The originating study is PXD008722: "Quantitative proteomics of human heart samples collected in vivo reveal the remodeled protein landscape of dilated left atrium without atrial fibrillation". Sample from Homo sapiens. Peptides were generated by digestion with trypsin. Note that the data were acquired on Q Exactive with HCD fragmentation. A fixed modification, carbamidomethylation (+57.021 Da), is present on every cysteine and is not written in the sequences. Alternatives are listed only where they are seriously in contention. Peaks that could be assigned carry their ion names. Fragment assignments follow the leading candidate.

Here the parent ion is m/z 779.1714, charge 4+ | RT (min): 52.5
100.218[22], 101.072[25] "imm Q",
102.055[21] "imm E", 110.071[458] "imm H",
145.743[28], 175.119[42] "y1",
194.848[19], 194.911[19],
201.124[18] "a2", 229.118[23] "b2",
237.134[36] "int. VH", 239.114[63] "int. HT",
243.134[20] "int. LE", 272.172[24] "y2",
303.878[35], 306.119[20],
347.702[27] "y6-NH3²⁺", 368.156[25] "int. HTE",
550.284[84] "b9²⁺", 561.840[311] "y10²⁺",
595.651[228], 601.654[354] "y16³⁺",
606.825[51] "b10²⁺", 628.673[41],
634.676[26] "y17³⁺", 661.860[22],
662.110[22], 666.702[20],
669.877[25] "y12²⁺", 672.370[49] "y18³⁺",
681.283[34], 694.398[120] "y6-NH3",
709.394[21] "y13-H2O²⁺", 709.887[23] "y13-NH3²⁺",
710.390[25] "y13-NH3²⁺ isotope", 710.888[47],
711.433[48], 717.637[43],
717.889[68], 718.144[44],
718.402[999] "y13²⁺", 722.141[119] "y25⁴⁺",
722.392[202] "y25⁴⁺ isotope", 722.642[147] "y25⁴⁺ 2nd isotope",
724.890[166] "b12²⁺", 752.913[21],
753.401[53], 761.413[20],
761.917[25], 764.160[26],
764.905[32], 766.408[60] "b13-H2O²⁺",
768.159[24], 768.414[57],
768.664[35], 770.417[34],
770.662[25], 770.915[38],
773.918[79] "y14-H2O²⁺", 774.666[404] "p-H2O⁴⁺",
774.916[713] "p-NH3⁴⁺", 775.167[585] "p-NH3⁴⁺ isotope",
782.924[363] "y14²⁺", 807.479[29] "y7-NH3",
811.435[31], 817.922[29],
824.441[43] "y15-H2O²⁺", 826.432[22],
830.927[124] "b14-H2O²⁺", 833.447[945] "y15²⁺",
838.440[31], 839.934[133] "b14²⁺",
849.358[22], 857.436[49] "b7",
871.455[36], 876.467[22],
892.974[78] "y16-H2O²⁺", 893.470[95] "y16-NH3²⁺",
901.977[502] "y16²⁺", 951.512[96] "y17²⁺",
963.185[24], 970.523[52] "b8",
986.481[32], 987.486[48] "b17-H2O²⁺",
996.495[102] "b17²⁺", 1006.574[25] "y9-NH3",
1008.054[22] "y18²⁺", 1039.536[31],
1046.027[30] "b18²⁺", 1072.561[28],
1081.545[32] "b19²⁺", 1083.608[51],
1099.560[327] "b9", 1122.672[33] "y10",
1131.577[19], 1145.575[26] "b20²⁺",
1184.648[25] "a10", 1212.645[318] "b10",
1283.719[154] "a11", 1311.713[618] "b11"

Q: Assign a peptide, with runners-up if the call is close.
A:
  LDLERETIELVHTEPTDVAQLPSRVPR [0.99]